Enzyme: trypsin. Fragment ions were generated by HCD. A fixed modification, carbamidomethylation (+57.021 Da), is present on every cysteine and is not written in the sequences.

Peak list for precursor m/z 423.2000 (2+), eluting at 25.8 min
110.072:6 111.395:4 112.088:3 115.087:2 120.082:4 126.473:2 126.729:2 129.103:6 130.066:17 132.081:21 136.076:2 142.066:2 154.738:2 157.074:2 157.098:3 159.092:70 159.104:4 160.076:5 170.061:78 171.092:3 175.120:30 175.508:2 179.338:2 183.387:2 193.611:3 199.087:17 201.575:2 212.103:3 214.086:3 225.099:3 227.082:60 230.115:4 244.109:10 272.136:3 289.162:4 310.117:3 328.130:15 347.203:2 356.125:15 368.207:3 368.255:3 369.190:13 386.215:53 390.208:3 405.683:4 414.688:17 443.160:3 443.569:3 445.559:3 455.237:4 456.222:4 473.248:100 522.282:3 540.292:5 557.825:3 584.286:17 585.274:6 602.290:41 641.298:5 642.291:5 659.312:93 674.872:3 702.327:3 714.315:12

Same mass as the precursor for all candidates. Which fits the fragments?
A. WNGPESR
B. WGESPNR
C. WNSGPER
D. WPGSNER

B. The number of matched b and y ions is 2 for A, 7 for B, 2 for C and 2 for D.

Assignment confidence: 0.99
Peak identities: 175.120: y1, 289.162: y2, 386.215: y3, 473.248: y4, 602.290: y5, 659.312: y6, 244.109: b2, 272.136: y2-NH3, 368.207: y3-H2O, 369.190: y3-NH3, 455.237: y4-H2O, 456.222: y4-NH3, 641.298: y6-H2O, 642.291: y6-NH3, 414.688: p-NH3(2+), 212.103: internal PN, 112.088: immonium R-NH3, 159.092: immonium W